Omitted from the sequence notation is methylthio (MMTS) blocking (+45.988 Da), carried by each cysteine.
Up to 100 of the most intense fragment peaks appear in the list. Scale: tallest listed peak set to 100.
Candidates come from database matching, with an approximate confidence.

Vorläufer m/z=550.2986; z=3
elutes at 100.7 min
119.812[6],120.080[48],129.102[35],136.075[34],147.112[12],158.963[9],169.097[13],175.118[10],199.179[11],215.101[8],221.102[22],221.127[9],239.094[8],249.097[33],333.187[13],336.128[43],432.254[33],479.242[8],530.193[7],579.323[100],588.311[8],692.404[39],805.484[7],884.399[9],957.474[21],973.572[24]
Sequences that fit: {"[Gln->pyro-Glu]-QHSPDKPALIFVASR": "99%"}
Modified residues: cyclisation to pyroglutamate on the N-terminus
Intensity explained: 74%
Backbone bonds with an ion: 9 of 14
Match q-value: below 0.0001
Protein match: RQC trigger complex helicase SLH1 (SLH1, P53327)
Position in protein: 1365-1379
Taxon: Saccharomyces cerevisiae
Ion assignments: 120.080 (imm. F), 169.097 (int PA), 175.118 (y1), 221.102 (a2), 249.097 (b2), 333.187 (y3), 336.128 (b3), 432.254 (y4), 479.242 (b9^2), 530.193 (b5-H2O), 579.323 (y5), 692.404 (y6), 805.484 (y7), 957.474 (b9), 973.572 (y9)

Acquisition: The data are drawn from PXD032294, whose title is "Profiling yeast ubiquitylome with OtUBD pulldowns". Organism(s): Saccharomyces cerevisiae. Recorded for this sample: material: whole cell lysate, affinity pulldown eluate; medium: YPD; time: mid-exponential phase. For digestion, trypsin was used. The experiment used Q Exactive as its mass spectrometer.